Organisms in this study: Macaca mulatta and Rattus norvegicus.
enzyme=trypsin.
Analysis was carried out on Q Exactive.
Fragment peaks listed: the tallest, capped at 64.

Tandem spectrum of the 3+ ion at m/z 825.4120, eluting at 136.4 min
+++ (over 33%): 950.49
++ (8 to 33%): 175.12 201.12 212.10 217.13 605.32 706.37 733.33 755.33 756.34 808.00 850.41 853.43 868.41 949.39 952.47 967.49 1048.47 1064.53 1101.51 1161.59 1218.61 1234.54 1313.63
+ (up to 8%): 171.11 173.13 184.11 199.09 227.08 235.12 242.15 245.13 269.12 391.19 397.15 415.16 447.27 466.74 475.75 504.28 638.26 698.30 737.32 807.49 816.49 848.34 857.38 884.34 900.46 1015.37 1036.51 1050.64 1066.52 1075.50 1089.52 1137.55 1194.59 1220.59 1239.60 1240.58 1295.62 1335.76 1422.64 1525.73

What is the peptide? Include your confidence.
EYQ(deam)PHVIVSTTGPNPFTTLTDR, very likely

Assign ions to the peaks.
y1: 175.12
y3: 391.19
y4: 504.28
y5: 605.32
y6: 706.37
y7: 853.43
y8: 950.49
y8++: 475.75
y9: 1064.53
y10: 1161.59
y11: 1218.61
b6: 755.33
b7: 868.41
b8: 967.49
b12: 1313.63
y8-H2O++: 466.74
b5-H2O: 638.26
b6-H2O: 737.32
b7-H2O: 850.41
b9-H2O: 1036.51
b10-H2O: 1137.55
b11-NH3: 1239.60
b12-H2O: 1295.62
internal PN-CO: 184.11
internal PN: 212.10
internal PF-CO: 217.13
internal PH: 235.12
internal PF: 245.13
internal GPN: 269.12
internal PHVI: 447.27

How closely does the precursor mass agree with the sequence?
+0.7 ppm, based on a calculated m/z of 825.4114.